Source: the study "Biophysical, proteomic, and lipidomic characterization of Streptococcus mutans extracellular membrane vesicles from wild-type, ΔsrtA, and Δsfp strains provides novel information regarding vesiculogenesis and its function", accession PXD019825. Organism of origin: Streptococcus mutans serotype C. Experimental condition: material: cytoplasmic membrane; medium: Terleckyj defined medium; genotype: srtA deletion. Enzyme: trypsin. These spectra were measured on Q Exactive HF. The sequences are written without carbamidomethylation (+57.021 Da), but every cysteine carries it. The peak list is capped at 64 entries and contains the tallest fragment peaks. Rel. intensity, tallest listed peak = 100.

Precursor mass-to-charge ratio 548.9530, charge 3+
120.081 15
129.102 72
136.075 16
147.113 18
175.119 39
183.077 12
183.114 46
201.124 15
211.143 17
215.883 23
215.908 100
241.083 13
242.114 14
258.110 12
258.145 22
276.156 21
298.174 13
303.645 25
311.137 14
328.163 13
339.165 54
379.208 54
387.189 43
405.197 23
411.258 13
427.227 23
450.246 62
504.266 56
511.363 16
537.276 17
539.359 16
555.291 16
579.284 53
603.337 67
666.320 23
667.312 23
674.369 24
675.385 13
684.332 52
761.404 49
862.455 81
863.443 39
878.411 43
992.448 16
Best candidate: QVQAQEVTSAVVEEK [99%]
Mods: none
Elemental formula: C69H117N19O27
Backbone bonds with an ion: 11 of 14
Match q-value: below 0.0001
Measured neutral mass: 1643.837 Da
Stretches of unproven order: Q1-A4
Annotated peaks:
y8: 862.455
y1-H2O: 129.102
y5: 603.337
y4: 504.266
b3-NH3: 339.165
b6: 684.332
y7: 761.404
int. VT-H2O: 183.114
y3-H2O: 387.189
y6: 674.369
b6-NH3: 667.312
y3: 405.197
b6-H2O: 666.320
b4: 427.227
y2-H2O: 258.145
y2: 276.156
y1: 147.113
b5-H2O: 537.276
b5: 555.291
int. VT: 201.124
int. QAQ: 328.163
int. QE: 258.110
Another precursor seems to contribute: KISPLLNGGGQEAGFR (3+), giving y1 175.119, y3 379.208, y4 450.246, b5 539.359, y9 878.411